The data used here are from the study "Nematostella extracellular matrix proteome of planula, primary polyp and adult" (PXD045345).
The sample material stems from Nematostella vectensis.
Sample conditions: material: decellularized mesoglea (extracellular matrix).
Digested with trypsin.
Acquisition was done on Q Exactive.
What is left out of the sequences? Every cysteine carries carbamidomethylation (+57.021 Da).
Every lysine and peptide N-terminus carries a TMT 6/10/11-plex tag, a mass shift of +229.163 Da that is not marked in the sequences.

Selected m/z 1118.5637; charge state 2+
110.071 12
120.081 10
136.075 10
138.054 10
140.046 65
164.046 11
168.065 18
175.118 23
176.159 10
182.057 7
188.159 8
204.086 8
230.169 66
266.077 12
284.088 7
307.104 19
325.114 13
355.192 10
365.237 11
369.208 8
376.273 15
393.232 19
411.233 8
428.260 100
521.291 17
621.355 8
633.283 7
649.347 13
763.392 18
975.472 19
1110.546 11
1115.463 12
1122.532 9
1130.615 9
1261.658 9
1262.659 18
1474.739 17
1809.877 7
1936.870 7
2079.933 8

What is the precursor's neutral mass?
2235.113 Da, obtained as 2 × (m/z − 1.00728).

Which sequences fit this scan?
{"YQQNPDMPTILYDGPVR": 0.99}

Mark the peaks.
mz,ion
136.075,imm(Y)
175.118,y1
230.169,intact tag
365.237,a1
393.232,b1
411.233,y4-NH3
428.260,y4
521.291,b2
621.355,a3
649.347,b3
763.392,b4
975.472,b6
1130.615,y10
1261.658,y11

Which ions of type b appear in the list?
b1, b2, b3, b4 and b6.

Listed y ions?
y1, y4, y10 and y11.

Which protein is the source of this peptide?
Aspartate dehydrogenase domain-containing protein (NEMVEDRAFT_v1g166591, A7S563), residues 162 to 178.